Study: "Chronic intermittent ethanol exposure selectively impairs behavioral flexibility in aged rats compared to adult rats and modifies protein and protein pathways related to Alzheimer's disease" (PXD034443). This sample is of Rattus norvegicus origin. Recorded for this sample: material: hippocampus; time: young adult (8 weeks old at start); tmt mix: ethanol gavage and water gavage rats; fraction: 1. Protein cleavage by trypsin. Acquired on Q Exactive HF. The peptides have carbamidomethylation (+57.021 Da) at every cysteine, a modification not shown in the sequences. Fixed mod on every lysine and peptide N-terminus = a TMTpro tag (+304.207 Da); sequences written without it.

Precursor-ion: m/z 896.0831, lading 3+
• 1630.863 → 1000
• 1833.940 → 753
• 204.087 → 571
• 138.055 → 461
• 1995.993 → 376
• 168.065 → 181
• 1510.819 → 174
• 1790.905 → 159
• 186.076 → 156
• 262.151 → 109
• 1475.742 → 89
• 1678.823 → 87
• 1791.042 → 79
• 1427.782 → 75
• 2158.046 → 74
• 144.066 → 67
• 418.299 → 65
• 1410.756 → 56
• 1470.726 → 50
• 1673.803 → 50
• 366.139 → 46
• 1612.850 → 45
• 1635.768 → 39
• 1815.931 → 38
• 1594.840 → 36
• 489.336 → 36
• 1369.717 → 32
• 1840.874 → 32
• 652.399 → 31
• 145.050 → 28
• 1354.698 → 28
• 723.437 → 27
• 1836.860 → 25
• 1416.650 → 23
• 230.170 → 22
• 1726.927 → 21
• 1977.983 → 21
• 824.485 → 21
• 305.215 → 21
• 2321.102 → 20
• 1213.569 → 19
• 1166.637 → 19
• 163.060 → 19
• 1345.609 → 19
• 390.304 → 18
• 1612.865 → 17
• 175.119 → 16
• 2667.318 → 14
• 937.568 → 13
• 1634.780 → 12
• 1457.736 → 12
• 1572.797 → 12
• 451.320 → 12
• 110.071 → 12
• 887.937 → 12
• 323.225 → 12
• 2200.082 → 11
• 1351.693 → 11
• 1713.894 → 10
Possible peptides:
  LAYATIN[Glycan:HexNAc3Hex4]DSR selected as M+1	good, 90%
Mods: an N-glycan of composition HexNAc3Hex4 on N7
Theoretical neutral mass: 2684.2235 Da
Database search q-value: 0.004
Protein's organism: Rattus norvegicus
Order not fixed by the main ion series: N7-D8
Fragment annotation: y1 at 175.119, y2 at 262.151, b1 at 418.299, b2 at 489.336, b3 at 652.399, b4 at 723.437, b5 at 824.485, b6 at 937.568, b8 at 1166.637, a1 at 390.304, HexNAc fragment oxonium at 138.055, HexNAc fragment oxonium at 144.066, HexNAc-2H2O oxonium at 168.065, HexNAc-H2O oxonium at 186.076, HexNAc oxonium at 204.087, HexHexNAc oxonium at 366.139, Y0 at 1427.782, Y1 at 1630.863, Y2 at 1833.940, Y3 at 1995.993, Y4 at 2158.046, intact tag at 305.215